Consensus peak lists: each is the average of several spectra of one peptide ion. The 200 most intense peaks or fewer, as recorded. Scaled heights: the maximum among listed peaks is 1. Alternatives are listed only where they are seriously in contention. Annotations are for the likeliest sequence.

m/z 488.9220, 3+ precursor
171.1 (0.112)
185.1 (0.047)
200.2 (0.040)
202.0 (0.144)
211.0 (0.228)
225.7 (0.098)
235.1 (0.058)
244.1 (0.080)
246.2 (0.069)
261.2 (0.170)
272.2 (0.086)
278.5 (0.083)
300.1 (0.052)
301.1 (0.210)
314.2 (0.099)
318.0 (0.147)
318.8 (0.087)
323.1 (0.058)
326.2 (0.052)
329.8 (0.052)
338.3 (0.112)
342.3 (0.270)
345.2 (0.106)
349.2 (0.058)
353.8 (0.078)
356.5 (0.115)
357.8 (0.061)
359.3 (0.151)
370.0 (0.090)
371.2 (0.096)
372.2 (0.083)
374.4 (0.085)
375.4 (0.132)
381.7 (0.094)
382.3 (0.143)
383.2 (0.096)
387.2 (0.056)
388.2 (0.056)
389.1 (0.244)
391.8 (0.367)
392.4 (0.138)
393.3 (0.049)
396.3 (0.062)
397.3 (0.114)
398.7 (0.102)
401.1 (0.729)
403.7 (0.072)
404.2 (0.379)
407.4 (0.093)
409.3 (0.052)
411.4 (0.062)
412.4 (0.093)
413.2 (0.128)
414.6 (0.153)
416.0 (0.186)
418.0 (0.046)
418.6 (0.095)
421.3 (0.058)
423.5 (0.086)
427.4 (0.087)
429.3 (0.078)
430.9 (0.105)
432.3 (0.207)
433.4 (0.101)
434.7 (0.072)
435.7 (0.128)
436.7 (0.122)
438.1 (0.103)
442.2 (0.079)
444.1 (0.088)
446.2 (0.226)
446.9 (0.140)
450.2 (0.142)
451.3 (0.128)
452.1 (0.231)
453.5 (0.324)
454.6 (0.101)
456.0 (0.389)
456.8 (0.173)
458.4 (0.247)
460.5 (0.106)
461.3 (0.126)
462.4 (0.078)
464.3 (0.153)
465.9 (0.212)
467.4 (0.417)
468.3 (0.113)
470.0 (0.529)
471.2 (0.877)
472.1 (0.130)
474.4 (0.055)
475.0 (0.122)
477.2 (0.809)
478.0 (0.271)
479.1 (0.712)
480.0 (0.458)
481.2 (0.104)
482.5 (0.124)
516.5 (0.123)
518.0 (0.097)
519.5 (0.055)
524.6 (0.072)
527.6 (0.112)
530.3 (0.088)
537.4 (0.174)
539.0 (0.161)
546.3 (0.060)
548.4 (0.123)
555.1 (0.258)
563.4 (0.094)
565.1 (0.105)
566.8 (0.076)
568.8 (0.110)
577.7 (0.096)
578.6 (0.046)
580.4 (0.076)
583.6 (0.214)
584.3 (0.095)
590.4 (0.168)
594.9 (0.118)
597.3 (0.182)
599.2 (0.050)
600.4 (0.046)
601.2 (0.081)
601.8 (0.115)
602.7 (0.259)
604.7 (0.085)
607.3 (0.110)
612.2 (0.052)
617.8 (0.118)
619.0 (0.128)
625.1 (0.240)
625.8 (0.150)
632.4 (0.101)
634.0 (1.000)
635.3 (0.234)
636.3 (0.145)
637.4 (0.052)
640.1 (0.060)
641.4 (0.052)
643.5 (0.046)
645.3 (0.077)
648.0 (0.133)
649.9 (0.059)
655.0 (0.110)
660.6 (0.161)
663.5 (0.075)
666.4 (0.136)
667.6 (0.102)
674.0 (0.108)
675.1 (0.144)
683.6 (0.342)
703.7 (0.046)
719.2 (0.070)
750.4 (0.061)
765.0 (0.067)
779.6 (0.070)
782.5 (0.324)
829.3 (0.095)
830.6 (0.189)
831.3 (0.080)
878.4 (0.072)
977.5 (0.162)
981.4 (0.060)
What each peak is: a2 171.1 | y2 261.2 | b7++ 342.3 | b4 or y3-H2O 371.2 | y3 389.1 | y6++ 391.8 | b8++ 416.0 | y7++ 456.0 | y11++ 634.0 | y5 635.3 | y12++ 683.6 | y6 782.5 | b9 977.5 | y8 981.4
Candidate: VVGDLAQFM(ox)VQNK 0.99
Modified residues: oxidation on M9
Explained intensity: 16%
From protein: Pyruvate carboxylase (pyr1, Q9UUE1)
Location: 917-929
Order not fixed by the main ion series: G3-L5, N12-K13

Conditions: The sample material stems from Schizosaccharomyces pombe. Precursors were fragmented using CID. MS2 resolution: low (0.5 m/z tolerance).